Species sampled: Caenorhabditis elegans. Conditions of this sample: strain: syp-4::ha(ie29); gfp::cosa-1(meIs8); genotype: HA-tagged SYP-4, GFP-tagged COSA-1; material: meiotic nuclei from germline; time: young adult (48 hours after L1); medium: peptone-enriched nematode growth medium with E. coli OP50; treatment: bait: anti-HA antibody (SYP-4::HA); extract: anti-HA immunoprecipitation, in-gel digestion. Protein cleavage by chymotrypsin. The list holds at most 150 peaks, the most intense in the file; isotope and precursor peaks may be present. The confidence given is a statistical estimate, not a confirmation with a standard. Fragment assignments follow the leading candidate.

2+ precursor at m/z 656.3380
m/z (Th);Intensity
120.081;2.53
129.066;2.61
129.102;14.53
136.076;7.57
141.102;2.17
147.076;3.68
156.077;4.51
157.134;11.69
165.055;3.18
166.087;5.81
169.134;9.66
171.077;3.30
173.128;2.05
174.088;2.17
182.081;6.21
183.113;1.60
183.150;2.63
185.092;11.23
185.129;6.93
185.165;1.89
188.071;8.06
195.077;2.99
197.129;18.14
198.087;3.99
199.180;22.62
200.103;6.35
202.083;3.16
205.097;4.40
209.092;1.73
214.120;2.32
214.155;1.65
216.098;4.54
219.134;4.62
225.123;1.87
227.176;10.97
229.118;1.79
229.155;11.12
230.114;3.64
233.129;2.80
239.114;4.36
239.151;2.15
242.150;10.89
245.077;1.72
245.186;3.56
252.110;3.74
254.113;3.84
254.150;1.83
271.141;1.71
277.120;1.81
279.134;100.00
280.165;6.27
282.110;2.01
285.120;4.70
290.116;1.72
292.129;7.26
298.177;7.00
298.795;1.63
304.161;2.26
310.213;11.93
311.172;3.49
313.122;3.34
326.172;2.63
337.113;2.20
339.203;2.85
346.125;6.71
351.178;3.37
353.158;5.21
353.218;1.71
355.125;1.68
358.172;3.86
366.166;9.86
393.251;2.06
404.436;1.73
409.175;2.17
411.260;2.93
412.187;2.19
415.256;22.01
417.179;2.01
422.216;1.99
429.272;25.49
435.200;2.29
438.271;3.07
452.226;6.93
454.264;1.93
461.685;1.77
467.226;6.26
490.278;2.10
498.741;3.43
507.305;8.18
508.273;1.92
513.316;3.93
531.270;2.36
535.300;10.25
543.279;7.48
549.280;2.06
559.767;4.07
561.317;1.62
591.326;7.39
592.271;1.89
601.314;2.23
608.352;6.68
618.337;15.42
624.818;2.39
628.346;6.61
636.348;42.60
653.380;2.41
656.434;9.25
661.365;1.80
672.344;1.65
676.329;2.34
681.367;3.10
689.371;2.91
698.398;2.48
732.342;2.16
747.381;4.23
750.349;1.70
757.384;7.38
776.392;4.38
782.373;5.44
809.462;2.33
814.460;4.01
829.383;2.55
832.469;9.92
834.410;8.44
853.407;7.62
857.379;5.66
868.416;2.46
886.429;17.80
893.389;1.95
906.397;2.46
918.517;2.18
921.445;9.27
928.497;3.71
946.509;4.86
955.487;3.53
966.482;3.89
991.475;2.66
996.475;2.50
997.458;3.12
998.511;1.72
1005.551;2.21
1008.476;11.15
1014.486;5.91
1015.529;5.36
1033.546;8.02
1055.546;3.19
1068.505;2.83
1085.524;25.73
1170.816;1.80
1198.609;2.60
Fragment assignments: 182.081 y1 | 279.134 y2 | 366.166 y3 | 676.329 y6 | 185.129 b2 | 535.300 b5 | 636.348 b6 | 832.469 b8 | 946.509 b9 | 1033.546 b10 | 618.337 b6-H2O | 814.460 b8-H2O | 928.497 b9-H2O | 1015.529 b10-H2O | 508.273 b10-H2O 2+ | 157.134 a2 | 507.305 a5 | 608.352 a6 | 918.517 a9 | 1005.551 a10 | 280.165 internal-TPV-H2O | 298.177 internal-TPV | 311.172 internal-PVN | 351.178 internal-VNH | 353.158 internal-NHT | 452.226 internal-VNHT | 136.076 immonium Y
Proposed sequence: ALVNHTPVNSPY [almost certain, 99%]
Modified residues: none
Calculated mass: 1310.6619 Da
Intensity explained: 34%
Bonds covered: 7 of 11
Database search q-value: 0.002
Source protein: RRM domain-containing protein (hrpl-1, Q95QR5)
Location: 487-498
Organism: Caenorhabditis elegans
Residues the ladder does not order: A1-L2, V3-H5, P7-V8